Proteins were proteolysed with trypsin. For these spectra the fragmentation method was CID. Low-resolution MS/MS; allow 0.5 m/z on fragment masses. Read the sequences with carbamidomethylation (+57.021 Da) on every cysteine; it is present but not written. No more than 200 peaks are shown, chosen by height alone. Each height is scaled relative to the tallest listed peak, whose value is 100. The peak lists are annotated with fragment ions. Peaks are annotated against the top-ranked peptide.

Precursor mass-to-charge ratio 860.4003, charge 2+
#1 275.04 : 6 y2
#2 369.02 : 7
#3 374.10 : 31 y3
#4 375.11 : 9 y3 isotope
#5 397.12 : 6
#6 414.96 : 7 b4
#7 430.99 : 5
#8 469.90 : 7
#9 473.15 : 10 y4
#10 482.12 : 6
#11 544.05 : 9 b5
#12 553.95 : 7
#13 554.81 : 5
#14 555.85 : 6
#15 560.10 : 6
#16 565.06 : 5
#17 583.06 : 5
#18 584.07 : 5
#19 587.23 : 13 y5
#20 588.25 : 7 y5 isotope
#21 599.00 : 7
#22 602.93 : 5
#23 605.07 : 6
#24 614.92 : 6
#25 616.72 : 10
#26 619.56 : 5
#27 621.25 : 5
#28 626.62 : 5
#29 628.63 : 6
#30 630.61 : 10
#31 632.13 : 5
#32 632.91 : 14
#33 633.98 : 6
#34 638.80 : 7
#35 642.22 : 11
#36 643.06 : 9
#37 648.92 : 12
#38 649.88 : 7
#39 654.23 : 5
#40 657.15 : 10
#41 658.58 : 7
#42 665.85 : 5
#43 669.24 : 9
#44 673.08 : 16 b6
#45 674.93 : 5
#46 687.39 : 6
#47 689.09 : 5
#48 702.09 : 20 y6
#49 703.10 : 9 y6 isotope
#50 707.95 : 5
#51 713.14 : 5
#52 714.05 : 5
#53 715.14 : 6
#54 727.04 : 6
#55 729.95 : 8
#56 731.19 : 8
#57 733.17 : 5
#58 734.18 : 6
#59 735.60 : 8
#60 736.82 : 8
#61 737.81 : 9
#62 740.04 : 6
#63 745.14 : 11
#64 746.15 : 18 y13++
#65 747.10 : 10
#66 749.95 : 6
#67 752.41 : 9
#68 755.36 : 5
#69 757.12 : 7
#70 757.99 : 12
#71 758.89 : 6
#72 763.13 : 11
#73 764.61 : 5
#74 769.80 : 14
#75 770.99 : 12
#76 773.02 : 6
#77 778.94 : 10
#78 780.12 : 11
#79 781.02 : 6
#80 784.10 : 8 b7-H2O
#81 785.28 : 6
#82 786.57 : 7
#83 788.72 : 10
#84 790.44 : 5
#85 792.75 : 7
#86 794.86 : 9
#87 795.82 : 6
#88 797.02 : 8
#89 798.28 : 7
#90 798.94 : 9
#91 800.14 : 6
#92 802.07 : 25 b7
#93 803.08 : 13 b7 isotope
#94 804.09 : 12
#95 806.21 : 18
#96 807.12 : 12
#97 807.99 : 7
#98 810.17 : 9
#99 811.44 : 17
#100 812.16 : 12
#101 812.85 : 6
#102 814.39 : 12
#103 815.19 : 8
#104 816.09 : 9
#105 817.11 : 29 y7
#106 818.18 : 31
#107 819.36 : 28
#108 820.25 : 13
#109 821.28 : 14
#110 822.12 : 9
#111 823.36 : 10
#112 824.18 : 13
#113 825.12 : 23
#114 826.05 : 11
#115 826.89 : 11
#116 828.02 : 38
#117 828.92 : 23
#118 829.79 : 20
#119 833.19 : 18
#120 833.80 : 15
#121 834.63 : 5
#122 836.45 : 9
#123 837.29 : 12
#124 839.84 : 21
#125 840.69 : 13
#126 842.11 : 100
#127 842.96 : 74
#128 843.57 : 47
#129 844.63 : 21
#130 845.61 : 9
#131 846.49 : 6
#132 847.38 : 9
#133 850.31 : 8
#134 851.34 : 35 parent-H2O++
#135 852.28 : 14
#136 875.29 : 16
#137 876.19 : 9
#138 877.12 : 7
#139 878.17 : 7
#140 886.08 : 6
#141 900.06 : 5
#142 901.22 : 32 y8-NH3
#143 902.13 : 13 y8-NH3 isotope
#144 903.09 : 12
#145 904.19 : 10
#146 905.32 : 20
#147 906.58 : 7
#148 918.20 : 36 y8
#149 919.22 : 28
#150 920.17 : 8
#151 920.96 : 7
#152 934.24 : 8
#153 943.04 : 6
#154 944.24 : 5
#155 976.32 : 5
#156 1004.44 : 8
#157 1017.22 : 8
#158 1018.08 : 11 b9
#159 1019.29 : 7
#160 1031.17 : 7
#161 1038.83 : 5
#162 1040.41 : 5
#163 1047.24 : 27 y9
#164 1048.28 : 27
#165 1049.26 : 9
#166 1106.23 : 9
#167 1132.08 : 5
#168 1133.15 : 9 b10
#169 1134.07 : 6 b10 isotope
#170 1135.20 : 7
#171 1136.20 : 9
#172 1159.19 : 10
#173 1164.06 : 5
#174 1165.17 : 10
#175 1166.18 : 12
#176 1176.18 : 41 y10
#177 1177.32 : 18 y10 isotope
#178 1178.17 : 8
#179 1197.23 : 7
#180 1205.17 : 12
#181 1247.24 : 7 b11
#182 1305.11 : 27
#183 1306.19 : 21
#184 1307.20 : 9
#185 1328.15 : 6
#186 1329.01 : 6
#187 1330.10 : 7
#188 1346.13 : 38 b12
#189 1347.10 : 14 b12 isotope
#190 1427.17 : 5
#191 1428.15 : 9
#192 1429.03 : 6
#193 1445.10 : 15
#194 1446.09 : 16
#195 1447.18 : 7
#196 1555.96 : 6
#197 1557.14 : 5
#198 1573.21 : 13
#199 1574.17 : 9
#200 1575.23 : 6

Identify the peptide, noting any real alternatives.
{"IDSVEEETDDNVVQK": 0.99}

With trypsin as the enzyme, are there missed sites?
No missed sites.

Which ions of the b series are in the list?
b4, b5, b6, b7, b9, b10, b11 and b12.

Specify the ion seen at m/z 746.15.
m/z 746.15 = y13++; the last 13 residues (SVEEETDDNVVQK), charge 2+.

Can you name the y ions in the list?
y2, y3, y4, y5, y6, y7, y8, y9, y10 and y13.